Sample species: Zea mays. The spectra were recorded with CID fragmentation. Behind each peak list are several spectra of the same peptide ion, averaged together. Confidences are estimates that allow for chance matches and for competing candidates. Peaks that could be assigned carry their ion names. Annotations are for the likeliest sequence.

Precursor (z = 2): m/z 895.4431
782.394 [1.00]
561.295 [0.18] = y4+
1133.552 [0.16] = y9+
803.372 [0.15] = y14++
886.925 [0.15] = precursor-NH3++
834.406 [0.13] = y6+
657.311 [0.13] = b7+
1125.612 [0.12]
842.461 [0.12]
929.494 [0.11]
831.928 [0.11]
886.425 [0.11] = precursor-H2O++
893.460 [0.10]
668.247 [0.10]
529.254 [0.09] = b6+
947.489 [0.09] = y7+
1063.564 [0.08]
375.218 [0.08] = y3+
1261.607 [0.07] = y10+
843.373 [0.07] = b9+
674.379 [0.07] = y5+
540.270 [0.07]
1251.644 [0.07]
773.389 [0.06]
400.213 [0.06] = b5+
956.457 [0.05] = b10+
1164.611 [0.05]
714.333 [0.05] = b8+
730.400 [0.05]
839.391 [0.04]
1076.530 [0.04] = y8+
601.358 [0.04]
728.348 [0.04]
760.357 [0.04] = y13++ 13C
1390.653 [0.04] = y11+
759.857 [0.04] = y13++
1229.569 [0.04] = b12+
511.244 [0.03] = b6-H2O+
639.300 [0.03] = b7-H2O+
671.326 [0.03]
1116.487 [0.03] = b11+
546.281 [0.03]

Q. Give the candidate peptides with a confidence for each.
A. LASGAEQGELC[+57.0215]IWDLK
Assignment confidence: secure, 99%
Runners-up: none

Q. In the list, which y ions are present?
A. y3, y4, y5, y6, y7, y8, y9, y10, y11, y13 and y14.

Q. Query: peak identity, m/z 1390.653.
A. That peak, m/z 1390.653, is y11+: the last 11 residues (EQGELCIWDLK), charge 1+.